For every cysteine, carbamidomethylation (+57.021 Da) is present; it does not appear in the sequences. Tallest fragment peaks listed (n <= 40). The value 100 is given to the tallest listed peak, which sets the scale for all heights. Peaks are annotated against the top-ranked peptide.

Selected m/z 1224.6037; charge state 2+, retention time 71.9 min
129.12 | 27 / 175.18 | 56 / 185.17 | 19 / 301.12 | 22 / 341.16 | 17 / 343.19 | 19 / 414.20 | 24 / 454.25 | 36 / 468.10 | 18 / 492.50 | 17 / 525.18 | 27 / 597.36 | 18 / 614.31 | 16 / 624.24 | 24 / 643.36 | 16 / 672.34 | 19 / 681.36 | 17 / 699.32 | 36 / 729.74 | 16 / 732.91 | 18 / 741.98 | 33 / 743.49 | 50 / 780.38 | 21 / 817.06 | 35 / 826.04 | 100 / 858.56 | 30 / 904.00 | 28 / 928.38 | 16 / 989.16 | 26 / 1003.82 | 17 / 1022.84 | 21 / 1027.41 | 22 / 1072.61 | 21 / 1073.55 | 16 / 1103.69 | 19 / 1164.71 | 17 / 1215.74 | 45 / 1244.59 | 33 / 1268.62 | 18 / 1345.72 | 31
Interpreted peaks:
  175.18 y1
  743.49 y7
  858.56 y8
  1072.61 y10
  1244.59 y12
  1345.72 y13
  741.98 y14^2+
  826.04 y16^2+
  904.00 y18^2+
  989.16 y20^2+
  699.32 b8
  732.91 y14-H2O^2+
  817.06 y16-H2O^2+
  454.25 b5-H2O
  525.18 b6-H2O
  624.24 b7-H2O
  681.36 b8-H2O
  780.38 b9-H2O
  1103.69 b12 or y23^2+
  1215.74 prec-H2O^2+
  1073.55 y10 isotope
Candidate: ELGGDAVGVPAHTGDVDDLGAVVER
P(correct): 90%
Precursor error: +0.0 ppm; Explained intensity: 66%; Source protein: Dehydrogenase/reductase SDR family protein member 4 (MSMEG_1740, A0QT73); Protein's organism: Mycolicibacterium smegmatis; Observed mass: 2447.193 Da; Order not fixed by the main ion series: E1-D5, A6-V7, P10-A11, G14-D15, V16-D17, L19-E24

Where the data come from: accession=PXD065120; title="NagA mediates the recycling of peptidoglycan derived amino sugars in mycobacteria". Material from Mycolicibacterium smegmatis was analysed. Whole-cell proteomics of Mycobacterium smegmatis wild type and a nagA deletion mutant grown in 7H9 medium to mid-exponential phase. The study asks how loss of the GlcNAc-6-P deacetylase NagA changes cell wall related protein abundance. Conditions of this sample: material: whole cells; medium: Middlebrook 7H9; time: mid-exponential phase (OD600 0.8); genotype: nagA deletion mutant. Digestion enzyme: trypsin. The instrument used was Orbitrap Fusion. Fragment tolerance: 0.5 m/z.